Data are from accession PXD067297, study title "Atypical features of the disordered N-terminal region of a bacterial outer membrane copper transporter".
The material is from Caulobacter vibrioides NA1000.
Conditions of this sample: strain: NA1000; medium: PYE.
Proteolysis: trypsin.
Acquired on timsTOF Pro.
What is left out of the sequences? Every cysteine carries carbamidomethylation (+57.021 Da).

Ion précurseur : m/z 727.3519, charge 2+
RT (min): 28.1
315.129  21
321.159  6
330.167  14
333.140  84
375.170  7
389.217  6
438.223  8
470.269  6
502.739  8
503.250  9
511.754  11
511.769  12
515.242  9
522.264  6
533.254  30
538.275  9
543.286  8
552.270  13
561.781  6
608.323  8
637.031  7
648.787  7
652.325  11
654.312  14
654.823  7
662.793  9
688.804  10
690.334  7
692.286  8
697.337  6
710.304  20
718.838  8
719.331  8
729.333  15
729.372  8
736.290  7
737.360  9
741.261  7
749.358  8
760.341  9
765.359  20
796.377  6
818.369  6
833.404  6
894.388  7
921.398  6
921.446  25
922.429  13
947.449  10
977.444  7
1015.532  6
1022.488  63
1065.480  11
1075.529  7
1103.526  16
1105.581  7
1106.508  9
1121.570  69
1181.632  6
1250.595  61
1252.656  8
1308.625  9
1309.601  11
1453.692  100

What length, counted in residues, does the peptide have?
Its length is 13 residues.

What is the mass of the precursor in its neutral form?
Multiplying (m/z − 1.00728) by 2 gives a neutral mass of 1452.689 Da.

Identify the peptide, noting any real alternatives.
KPYNDFGVTVEGQ
Confidence in the match: 99%

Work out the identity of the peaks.
1453.692: p, 333.140: y3, 1121.570: b10, 1022.488: b9, 1250.595: b11, 533.254: y5, 921.446: b8, 315.129: y3-18, 765.359: b6, 330.167: internal TVE, 654.312: b12^2, 552.270: b10-18^2, 511.754: b9^2, 1065.480: y10, 515.242: y5-18, 737.360: a6, 502.739: b9-18^2, 718.838: p-17^2, 389.217: b3

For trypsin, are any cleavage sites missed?
No missed sites.

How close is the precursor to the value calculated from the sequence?
The calculated m/z comes out at 727.3515, for an error of +0.5 ppm.